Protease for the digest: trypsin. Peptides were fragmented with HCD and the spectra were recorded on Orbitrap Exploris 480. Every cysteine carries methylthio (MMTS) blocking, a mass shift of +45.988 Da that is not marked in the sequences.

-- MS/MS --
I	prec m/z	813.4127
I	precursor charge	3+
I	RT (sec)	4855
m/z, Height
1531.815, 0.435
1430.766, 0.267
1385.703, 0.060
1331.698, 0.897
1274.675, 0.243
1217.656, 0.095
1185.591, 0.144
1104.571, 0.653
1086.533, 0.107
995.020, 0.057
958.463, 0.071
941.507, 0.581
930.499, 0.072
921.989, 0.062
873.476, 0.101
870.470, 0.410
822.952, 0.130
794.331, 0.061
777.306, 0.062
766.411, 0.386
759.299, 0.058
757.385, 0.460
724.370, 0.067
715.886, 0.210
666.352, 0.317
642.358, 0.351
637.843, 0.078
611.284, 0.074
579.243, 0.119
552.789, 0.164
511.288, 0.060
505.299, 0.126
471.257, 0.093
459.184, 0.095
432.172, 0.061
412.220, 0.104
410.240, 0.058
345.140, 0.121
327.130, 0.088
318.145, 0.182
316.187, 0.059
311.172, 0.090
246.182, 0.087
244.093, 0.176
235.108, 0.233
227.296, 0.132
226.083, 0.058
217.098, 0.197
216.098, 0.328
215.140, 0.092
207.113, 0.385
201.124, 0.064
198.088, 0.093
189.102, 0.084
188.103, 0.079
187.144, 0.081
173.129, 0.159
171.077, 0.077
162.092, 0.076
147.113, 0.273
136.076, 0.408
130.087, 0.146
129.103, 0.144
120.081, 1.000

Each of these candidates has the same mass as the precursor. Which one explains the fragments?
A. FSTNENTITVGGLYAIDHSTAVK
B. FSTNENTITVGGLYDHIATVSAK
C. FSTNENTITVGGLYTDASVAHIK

Best fit: A

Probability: 99%
Assignments:
120.081  F immonium
129.103  y1-H2O
130.087  y1-NH3
136.076  Y immonium
147.113  y1
187.144  int. TI-CO
188.103  int. TN-CO
198.088  int. TN-H2O
201.124  y4-NH3++
207.113  a2
215.140  int. TI
216.098  int. TN
217.098  b2-H2O
226.083  int. NE-H2O
235.108  b2
244.093  int. NE
246.182  y2
316.187  int. TIT
318.145  b3-H2O
327.130  int. TNE-H2O
345.140  int. TNE
432.172  int. STNE
459.184  int. TNEN
471.257  y9++
505.299  y5
552.789  y10++
579.243  b5
637.843  y12++
642.358  y6
666.352  y13++
715.886  y14++
757.385  y7
766.411  y15++
777.306  b7-NH3
794.331  b7
822.952  y16++
870.470  y8
873.476  y17++
921.989  y18-NH3++
930.499  y18++
941.507  y9
958.463  b18-H2O++
995.020  y19++
1104.571  y10
1217.656  y11
1274.675  y12
1331.698  y13
1430.766  y14
1531.815  y15